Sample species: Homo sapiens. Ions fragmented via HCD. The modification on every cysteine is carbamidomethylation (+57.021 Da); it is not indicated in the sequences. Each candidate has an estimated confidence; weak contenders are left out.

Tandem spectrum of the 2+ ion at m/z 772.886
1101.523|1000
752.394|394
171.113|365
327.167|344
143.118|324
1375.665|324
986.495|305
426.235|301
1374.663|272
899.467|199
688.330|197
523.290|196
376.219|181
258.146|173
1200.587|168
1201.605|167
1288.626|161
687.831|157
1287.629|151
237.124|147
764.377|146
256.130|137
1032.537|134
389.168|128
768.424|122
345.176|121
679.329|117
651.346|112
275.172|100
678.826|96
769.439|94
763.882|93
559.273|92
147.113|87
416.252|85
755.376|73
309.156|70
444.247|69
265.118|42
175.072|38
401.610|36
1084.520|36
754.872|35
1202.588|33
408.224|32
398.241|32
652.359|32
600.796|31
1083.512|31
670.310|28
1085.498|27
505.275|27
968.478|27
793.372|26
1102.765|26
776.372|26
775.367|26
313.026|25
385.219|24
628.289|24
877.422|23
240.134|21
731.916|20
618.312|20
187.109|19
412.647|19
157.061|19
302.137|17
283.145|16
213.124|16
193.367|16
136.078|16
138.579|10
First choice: AVSSVDSFTQFTQK
Certainty: almost certain
Close rivals: none
Formula: C68H105N17O24 | Intensity explained: 82% | Bond coverage: 12 of 13 | Source protein: Protein Hikeshi (HIKESHI, Q53FT3) | Location: 131-144 | Organism: Homo sapiens | Precursor neutral mass: 1543.757 Da | Residues the ladder does not order: A1-V2
Matched peaks:
| m/z | ion |
|---|---|
| 143.118 | a2+ |
| 147.113 | y1+ |
| 157.061 | SS-H2O internal |
| 171.113 | b2+ |
| 175.072 | SS internal |
| 187.109 | VS internal |
| 240.134 | b3-H2O+ |
| 258.146 | b3+ |
| 275.172 | y2+ |
| 302.137 | SVD internal |
| 327.167 | b4-H2O+ |
| 345.176 | b4+ |
| 376.219 | y3+ |
| 389.168 | SSVD internal |
| 416.252 | a5+ |
| 426.235 | b5-H2O+ |
| 444.247 | b5+ |
| 505.275 | y4-H2O+ |
| 523.290 | y4+ |
| 559.273 | b6+ |
| 600.796 | y10++ |
| 628.289 | b7-H2O+ |
| 651.346 | y5+ |
| 678.826 | y12-H2O++ |
| 679.329 | y12-H2O++ iso1 |
| 687.831 | y12++ |
| 688.330 | y12++ iso1 |
| 752.394 | y6+ |
| 763.882 | precursor-H2O++ |
| 764.377 | precursor-NH3++ |
| 775.367 | b8-H2O+ |
| 776.372 | b8-H2O+ iso1 |
| 793.372 | b8+ |
| 899.467 | y7+ |
| 968.478 | y8-H2O+ |
| 986.495 | y8+ |
| 1083.512 | y9-H2O+ |
| 1084.520 | y9-H2O+ iso1 |
| 1101.523 | y9+ |
| 1200.587 | y10+ |
| 1287.629 | y11+ |
| 1288.626 | y11+ iso1 |
| 1374.663 | y12+ |
| 1375.665 | y12+ iso1 |